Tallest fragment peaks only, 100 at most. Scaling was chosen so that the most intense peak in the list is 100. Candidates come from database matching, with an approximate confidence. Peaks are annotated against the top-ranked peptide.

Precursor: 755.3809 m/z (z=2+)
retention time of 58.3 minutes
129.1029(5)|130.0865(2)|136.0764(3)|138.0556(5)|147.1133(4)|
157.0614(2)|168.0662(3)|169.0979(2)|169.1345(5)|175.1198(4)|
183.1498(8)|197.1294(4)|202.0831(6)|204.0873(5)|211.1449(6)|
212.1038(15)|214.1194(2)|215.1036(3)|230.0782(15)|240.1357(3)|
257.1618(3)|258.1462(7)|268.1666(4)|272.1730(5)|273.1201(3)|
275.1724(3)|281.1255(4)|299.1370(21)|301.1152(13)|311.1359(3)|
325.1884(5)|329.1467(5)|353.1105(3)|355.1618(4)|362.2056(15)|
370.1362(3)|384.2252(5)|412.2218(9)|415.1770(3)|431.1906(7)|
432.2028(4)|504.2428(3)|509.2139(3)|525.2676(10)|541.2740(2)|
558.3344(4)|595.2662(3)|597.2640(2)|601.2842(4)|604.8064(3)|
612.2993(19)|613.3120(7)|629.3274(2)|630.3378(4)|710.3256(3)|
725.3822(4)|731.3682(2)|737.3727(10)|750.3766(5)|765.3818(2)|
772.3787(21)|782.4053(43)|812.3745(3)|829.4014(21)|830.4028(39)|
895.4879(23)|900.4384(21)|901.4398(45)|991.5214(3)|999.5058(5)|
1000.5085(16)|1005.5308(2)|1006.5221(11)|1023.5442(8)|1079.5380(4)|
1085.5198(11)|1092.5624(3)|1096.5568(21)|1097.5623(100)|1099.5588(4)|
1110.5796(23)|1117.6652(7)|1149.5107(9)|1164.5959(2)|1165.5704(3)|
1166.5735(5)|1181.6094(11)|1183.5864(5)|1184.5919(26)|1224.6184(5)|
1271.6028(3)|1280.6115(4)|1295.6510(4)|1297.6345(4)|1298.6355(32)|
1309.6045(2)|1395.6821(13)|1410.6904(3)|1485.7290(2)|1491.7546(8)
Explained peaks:
y1 +K 147.1133
y2 +Q 275.1724
y3 +S 362.2056
y4 +Y 525.2676
y5 +S 612.2993
y6 +L 725.3822
y7 +G 782.4053
y8 +I 895.4879
y9 +Q 1023.5442
y10 +S 1110.5796
y11 +A 1181.6094
y12 +N 1295.6510
y13 +N[Deamidated] 1410.6904
b2 +VN[Deamidated] 215.1036
b3 +N 329.1467
y1-H2O 129.1029
y1-NH3 130.0865
y2-H2O 257.1618
y2-NH3 258.1462
y5-NH3 595.2662
y7-NH3 765.3818
y9-H2O 1005.5308
y9-NH3 1006.5221
y10-H2O 1092.5624
y11-NH3 1164.5959
b3-H2O 311.1359
b6-H2O 597.2640
int. NAS 273.1201
int. N[Deamidated]NA 301.1152
imm. Y 136.0764
Possible peptides:
- VN[Deamidated]NASQIGLSYSQK (95%)
Monoisotopic mass: 1508.7471 Da
Precursor mass error: +0.1 ppm
Backbone bonds with an ion: 13 of 13
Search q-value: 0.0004
Protein: Uncharacterized protein (g.21870, A0A1B6G7T5)
Observed mass: 1508.747 Da
Stretches of unproven order: none

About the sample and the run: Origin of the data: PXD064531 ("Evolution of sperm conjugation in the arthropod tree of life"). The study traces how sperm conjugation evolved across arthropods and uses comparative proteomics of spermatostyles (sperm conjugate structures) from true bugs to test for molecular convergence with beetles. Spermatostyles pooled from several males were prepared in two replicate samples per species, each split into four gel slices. Sample conditions: organism: Cuerna striata; material: spermatostyles (pooled from several males); extract: SDS-PAGE gel slice, in-gel tryptic digest; fraction: gel slice 2. Cleaved with trypsin. Which instrument? Orbitrap Fusion Lumos.